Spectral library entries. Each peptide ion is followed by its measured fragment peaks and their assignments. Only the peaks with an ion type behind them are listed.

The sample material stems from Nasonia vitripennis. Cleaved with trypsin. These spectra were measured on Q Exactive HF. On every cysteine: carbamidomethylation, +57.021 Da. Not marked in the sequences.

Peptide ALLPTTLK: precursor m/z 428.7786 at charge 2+
70.0657: 122 P immonium
74.0606: 33 T immonium
84.0811: 94 K-NH3 immonium
86.0968: 999 L/I immonium
129.1021: 121 y1-H2O
130.0861: 41 y1-NH3
147.1124: 89 y1
157.1332: 403 a2
183.1493: 29 LP-CO internal
185.1280: 357 b2
187.1434: 15 TL-CO internal
199.1799: 213 LL-CO internal
211.1429: 13 LP internal
215.1382: 14 TL internal
227.1752: 55 LL internal
260.1958: 32 y2
280.1753: 71 y5^2
282.1437: 26 PTT-H2O internal
298.2119: 26 b3
300.1537: 30 PTT internal
336.7171: 38 y6^2
361.2431: 41 y3
413.2393: 34 LPTT internal
541.3346: 25 y5-H2O
559.3435: 270 y5
672.4302: 57 y6
How sure: probable, 95%